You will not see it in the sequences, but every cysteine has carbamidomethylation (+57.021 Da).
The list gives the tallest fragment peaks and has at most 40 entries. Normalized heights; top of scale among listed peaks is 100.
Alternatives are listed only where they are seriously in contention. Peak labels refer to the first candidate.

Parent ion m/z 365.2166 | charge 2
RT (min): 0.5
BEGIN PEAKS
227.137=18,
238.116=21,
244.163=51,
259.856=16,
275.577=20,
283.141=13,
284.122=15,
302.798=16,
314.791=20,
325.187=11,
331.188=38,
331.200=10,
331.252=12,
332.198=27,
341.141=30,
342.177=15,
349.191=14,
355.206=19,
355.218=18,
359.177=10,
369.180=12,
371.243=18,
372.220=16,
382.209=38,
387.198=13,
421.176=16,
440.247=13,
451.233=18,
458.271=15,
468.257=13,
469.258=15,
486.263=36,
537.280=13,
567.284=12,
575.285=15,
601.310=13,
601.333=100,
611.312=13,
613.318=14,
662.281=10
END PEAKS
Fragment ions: y6 at 601.333 | y2 at 244.163 | b4-NH3 at 382.209 | b5 at 486.263 | y2-NH3 at 227.137 | a5 at 458.271 | b3-NH3 at 283.141 | b5-H2O at 468.257 | y3 at 331.200
Rank 1: KGNVSPK, high
Chemical formula: C31H56N10O10
Calculated monoisotopic mass: 728.4181 Da
Precursor mass error: +0.8 ppm
Explained intensity: 36%
Protein match: PhoH-like protein (phoH, A0A0H3C556)
Neutral mass: 728.419 Da

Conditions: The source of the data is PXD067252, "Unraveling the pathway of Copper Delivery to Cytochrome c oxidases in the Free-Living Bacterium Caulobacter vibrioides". Source organism: Caulobacter vibrioides NA1000. Recorded for this sample: strain: NA1000; material: whole cells. The digestion used trypsin. Instrument of acquisition: timsTOF Pro.